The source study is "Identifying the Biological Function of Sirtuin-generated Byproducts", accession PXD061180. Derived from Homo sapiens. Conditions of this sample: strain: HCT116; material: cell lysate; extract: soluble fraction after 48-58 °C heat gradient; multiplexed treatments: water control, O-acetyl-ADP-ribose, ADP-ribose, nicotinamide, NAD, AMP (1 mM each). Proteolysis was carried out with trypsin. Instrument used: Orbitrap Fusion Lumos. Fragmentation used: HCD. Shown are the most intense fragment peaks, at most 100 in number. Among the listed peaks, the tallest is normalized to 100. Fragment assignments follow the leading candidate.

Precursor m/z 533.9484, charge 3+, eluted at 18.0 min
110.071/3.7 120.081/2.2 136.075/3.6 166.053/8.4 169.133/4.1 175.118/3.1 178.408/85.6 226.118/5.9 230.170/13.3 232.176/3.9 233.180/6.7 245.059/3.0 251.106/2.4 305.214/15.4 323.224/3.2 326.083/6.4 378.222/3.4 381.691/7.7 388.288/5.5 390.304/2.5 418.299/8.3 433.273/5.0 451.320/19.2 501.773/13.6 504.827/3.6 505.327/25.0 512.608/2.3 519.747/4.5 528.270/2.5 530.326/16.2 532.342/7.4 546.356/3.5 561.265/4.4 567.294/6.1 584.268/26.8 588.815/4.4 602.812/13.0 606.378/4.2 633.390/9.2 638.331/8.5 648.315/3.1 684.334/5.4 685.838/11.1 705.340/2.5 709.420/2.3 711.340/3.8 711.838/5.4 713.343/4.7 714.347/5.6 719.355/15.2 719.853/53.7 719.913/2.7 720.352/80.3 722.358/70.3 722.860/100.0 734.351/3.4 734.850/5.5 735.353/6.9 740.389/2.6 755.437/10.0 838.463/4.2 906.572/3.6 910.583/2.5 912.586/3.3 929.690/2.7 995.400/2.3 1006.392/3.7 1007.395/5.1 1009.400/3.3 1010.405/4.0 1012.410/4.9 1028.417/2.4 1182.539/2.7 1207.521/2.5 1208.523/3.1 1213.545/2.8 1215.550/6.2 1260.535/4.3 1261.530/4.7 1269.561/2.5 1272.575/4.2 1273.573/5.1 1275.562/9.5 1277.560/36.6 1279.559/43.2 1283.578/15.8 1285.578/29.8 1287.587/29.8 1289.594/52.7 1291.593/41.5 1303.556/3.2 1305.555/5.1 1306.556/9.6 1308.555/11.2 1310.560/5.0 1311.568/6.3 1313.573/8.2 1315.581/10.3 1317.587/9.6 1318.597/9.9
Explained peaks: -
ID: unidentified